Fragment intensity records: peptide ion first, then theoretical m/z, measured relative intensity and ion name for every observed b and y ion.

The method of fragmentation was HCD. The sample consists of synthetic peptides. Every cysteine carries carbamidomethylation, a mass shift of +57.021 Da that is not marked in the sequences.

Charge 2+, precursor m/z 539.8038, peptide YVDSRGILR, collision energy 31
-----
175.119[17.0] = y1
263.139[6.0] = b2
351.224[100.0] = y6^2
378.166[1.0] = b3
408.738[6.0] = y7^2
458.309[5.0] = y4
621.299[2.0] = b5
791.405[5.0] = b7
816.469[2.0] = y7
904.489[11.0] = b8
-----

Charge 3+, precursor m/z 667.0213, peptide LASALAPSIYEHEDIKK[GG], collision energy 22
-----
185.128[23.0] = b2
272.160[10.0] = b3
343.198[11.0] = b4
389.251[1.0] = y2
456.282[9.0] = b5
502.335[2.0] = y3
527.319[6.0] = b6
588.288[1.0] = y8^2
688.346[2.0] = y10^2
736.873[89.0] = y11^2
772.391[72.0] = y12^2
828.933[48.0] = y13^2
864.452[20.0] = y14^2
883.463[2.0] = y6
907.968[100.0] = y15^2
943.486[17.0] = y16^2
1175.569[2.0] = y8
1472.738[3.0] = y11
-----

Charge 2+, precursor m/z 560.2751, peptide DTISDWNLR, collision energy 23
-----
175.119[3.0] = y1
217.082[24.0] = b2
288.203[3.0] = y2
330.166[8.0] = b3
402.246[7.0] = y3
417.198[7.0] = b4
452.238[22.0] = y7^2
502.762[1.0] = y8^2
532.225[2.0] = b5
588.325[17.0] = y4
703.352[26.0] = y5
718.304[1.0] = b6
790.384[100.0] = y6
903.468[23.0] = y7
-----

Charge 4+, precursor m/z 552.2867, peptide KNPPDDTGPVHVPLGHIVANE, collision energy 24
-----
148.060[53.0] = y1
243.145[10.0] = b2
262.103[5.0] = y2
276.642[5.0] = b5^2
333.140[1.0] = y3
334.156[8.0] = b6^2
340.198[9.0] = b3
384.680[18.0] = b7^2
413.190[7.0] = b8^2
437.251[1.0] = b4
475.259[2.0] = y9^2
545.293[6.0] = y5
552.290[78.0] = y16^3
554.618[19.0] = b16^3
579.781[8.0] = b11^2
592.313[24.0] = b17^3
593.322[3.0] = y11^2
625.336[41.0] = b18^3
629.315[20.0] = b12^2
649.015[61.0] = b19^3
667.305[30.0] = b6
682.352[2.0] = y6
687.029[100.0] = b20^3
691.383[3.0] = y13^2
693.348[2.0] = y20^3
719.894[6.0] = y14^2
768.352[4.0] = b7
825.374[3.0] = b8
831.423[7.0] = b16^2
852.457[2.0] = y8
887.965[2.0] = b17^2
-----

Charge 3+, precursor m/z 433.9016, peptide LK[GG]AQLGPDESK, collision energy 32
-----
147.113[11.0] = y1
214.137[2.0] = b3^2
234.145[46.0] = y2
278.166[9.0] = b4^2
288.137[63.0] = y5^2
316.648[12.0] = y6^2
334.708[2.0] = b5^2
356.229[19.0] = b2
363.187[26.0] = y3
427.266[14.0] = b3
478.214[51.0] = y4
555.325[65.0] = b4
575.267[100.0] = y5
632.289[79.0] = y6
668.409[2.0] = b5
725.430[2.0] = b6
745.373[13.0] = y7
944.468[2.0] = y9
-----

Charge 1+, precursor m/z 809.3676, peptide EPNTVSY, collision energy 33
-----
182.081[21.4] = y1
227.103[42.8] = b2
269.113[57.1] = y2
341.146[42.8] = b3
442.193[100.0] = b4
541.262[50.0] = b5
628.294[21.4] = b6
-----

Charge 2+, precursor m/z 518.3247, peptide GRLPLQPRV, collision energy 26
-----
214.130[46.1] = b2
327.214[23.1] = b3
355.221[38.5] = y6^2
371.240[23.1] = y3
411.763[7.7] = y7^2
459.785[76.9] = b8^2
499.299[15.4] = y4
537.351[15.4] = b5
612.383[7.7] = y5
665.409[92.3] = b6
709.436[100.0] = y6
822.520[76.9] = y7
-----

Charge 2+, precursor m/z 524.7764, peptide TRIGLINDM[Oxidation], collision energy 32
-----
166.053[88.0] = y1
258.156[23.0] = b2
281.080[71.0] = y2
371.240[8.0] = b3
395.123[26.0] = y3
428.262[14.0] = b4
442.253[5.0] = b8^2
508.207[4.0] = y4
541.346[95.0] = b5
654.430[100.0] = b6
768.473[92.0] = b7
791.397[2.0] = y7
883.500[74.0] = b8
-----

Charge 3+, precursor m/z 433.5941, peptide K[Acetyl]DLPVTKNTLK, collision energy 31
-----
147.113[31.0] = y1
260.197[4.0] = y2
286.140[51.0] = b2
298.176[3.0] = b5^2
352.719[12.0] = y6^2
361.245[7.0] = y3
399.224[72.0] = b3
450.779[100.0] = y8^2
469.769[4.0] = b8^2
475.287[27.0] = y4
496.277[12.0] = b4
507.321[13.0] = y9^2
520.293[4.0] = b9^2
564.835[13.0] = y10^2
595.345[10.0] = b5
603.382[23.0] = y5
704.430[68.0] = y6
803.499[20.0] = y7
900.551[29.0] = y8
938.531[2.0] = b8
1039.578[3.0] = b9
-----